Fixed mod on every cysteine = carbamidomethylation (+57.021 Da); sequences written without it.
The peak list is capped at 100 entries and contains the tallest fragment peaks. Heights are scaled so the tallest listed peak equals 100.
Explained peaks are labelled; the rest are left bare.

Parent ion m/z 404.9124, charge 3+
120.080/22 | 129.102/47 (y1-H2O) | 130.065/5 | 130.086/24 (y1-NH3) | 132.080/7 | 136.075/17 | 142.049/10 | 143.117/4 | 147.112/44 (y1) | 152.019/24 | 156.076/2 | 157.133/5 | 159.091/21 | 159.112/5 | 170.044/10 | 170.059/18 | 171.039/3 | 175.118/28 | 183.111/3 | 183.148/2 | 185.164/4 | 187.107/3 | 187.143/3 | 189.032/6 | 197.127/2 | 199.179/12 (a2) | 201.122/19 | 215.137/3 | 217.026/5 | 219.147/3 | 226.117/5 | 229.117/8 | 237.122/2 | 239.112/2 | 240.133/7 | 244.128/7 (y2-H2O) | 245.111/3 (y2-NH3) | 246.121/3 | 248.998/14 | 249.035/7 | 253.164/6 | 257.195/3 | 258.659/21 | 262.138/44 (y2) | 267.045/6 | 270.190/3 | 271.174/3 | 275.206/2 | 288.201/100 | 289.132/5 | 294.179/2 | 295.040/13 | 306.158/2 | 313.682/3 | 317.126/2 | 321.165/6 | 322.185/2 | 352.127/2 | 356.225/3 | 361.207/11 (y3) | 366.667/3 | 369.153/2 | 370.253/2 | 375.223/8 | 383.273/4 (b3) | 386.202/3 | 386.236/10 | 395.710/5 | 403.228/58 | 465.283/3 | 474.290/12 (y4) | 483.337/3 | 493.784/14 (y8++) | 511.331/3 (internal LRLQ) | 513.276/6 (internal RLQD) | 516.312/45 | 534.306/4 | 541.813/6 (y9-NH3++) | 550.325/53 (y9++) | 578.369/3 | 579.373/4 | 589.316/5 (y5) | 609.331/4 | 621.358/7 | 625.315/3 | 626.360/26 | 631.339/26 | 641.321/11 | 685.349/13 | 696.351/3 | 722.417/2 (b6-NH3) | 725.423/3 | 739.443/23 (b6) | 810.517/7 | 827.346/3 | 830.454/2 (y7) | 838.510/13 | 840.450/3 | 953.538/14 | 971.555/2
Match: ILRLQDLVDK (50%); alternatively LLRLQDLVDK (50%)
Neutral mass: 1211.715 Da

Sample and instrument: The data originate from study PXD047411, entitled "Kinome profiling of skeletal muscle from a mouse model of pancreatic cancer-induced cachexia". Origin (species): Mus musculus. Experimental condition: strain: C57BL/6J; material: quadriceps muscle; extract: multiplexed kinase inhibitor bead enrichment. Peptides were produced with trypsin as the protease. Peptides were fragmented with HCD and the spectra were recorded on Q Exactive HF.